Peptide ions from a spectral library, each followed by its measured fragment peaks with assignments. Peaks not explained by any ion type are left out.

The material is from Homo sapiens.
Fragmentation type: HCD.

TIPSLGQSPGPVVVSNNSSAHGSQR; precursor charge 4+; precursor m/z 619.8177
155.081 <7> internal PG
167.081 <5> internal PS-H2O
171.149 <9> internal VV-CO
185.092 <10> internal PS
187.144 <100> a2
197.128 <11> b2-H2O
199.144 <6> internal VV
215.139 <23> b2
280.165 <11> internal IPS-H2O
296.196 <7> internal PVV
298.177 <5> internal IPS
351.203 <9> internal PGPV
355.197 <6> internal PSLG
415.197 <7> y8(2+)
447.230 <30> y4
450.272 <9> internal PGPVV
472.220 <9> y9(2+)
483.256 <21> internal PSLGQ
513.593 <21> y15(3+)
529.242 <21> y10(2+)
564.247 <13> y11-NH3(2+)
564.951 <15> y17(3+)
565.286 <25> y17(3+) iso1
570.287 <22> internal PSLGQS
572.757 <75> y11(2+)
584.289 <24> y5
613.283 <6> y12-H2O(2+)
613.780 <11> y12-NH3(2+)
622.291 <73> y12(2+)
655.326 <13> y6
663.313 <11> y13-NH3(2+)
671.825 <63> y13(2+)
721.359 <10> y14(2+)
742.358 <19> y7
754.711 <14> y23(3+)
755.045 <24> y23(3+) iso1
769.886 <16> y15(2+)
798.394 <14> y16(2+)
798.897 <16> y16(2+) iso1
829.391 <18> y8
838.411 <6> y17-NH3(2+)
846.923 <35> y17(2+)
890.440 <13> y18(2+)
920.482 <29> b10-H2O
943.433 <11> y9
1057.475 <10> y10
1144.508 <29> y11
1243.579 <12> y12
Reliability: 99%

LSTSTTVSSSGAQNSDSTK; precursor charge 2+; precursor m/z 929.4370
171.075 <4> internal ST-H2O
173.127 <3> a2
189.086 <3> internal ST
201.123 <5> b2
248.159 <3> y2
284.160 <13> b3-H2O
335.194 <6> y3
371.192 <10> b4-H2O
389.201 <3> b4
450.220 <5> y4
472.240 <7> b5-H2O
490.249 <4> b5
537.257 <14> y5
573.288 <8> b6-H2O
591.297 <3> b6
651.294 <14> y6
672.355 <7> b7-H2O
690.360 <3> b7
762.326 <5> y7-NH3
779.349 <10> y7
850.394 <7> y8
907.410 <25> y9
977.426 <3> y10-NH3
994.443 <28> y10
1064.455 <3> y11-NH3
1081.474 <35> y11
1150.497 <6> y12-H2O
1151.475 <6> y12-NH3
1168.505 <100> y12
1250.553 <3> y13-NH3
1267.573 <33> y13
1368.623 <24> y14
1469.665 <10> y15
1556.700 <4> y16
Reliability: 99%

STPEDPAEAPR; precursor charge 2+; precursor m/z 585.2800
161.091 <9> a2
175.120 <1> y1
189.086 <8> b2
199.107 <15> internal TP
227.102 <20> internal PE
272.171 <3> y2
320.670 <2> y6(2+)
342.129 <34> internal PED
343.207 <7> y3
378.182 <2> y7(2+)
491.235 <100> y9(2+)
576.757 <2> p-NH3(2+)
640.340 <75> y6
755.368 <31> y7
884.411 <15> y8
981.459 <26> y9
Reliability: 90%

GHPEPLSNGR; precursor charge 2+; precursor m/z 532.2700
110.071 <6> imm. H
158.093 <1> y1-NH3
167.093 <30> a2
175.119 <5> y1
195.088 <77> b2
199.107 <8> internal PE-CO
227.102 <12> internal PE
232.140 <2> y2
322.179 <5> y6(2+)
421.184 <3> b4
433.214 <4> y4
435.227 <4> y8(2+)
546.299 <3> y5
626.329 <4> y6-NH3
643.351 <53> y6
754.379 <1> y7-H2O
772.390 <6> y7
851.429 <1> y8-H2O
852.425 <4> y8-NH3
869.445 <100> y8
Reliability: 99%